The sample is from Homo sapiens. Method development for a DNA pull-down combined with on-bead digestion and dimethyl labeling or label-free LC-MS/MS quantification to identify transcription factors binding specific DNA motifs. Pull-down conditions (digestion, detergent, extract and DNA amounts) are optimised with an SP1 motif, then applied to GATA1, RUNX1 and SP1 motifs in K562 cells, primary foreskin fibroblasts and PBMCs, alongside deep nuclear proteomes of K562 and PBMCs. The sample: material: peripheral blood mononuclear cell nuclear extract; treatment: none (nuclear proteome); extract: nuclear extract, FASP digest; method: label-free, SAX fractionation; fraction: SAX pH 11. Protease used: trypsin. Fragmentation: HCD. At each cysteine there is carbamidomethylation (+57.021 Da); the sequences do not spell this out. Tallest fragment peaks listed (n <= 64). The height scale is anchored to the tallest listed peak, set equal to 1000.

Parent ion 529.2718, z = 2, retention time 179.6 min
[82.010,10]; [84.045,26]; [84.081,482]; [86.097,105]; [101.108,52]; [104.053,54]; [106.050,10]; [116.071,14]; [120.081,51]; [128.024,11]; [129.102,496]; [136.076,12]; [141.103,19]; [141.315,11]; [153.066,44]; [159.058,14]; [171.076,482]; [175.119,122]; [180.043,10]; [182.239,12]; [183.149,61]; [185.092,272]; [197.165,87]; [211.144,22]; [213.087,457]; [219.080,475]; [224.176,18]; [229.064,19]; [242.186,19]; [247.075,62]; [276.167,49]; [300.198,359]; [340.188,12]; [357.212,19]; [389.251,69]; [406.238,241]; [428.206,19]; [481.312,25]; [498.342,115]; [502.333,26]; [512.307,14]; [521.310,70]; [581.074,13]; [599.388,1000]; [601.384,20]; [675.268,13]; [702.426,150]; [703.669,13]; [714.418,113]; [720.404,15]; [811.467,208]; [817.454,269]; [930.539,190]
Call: DMPDPLLTR - very strong
Modified residues: none | Chemical formula: C45H76N12O15S | Theoretical neutral mass: 1056.5274 Da | Error: +1.6 ppm | Intensity explained: 57% | Organism: Homo sapiens | Neutral mass: 1056.529 Da | Order not fixed by the main ion series: D1-M2
Fragment assignments: 86.097 [imm(L/I)], 104.053 [imm(M)], 175.119 [y_1], 183.149 [internal PL-CO], 185.092 [internal PD-CO], 211.144 [internal PL], 213.087 [internal PD], 219.080 [a_2], 229.064 [b_2-H2O], 247.075 [b_2], 276.167 [y_2], 300.198 [y_5^2+], 389.251 [y_3], 406.238 [y_7^2+], 502.333 [y_4], 599.388 [y_5], 714.418 [y_6], 811.467 [y_7]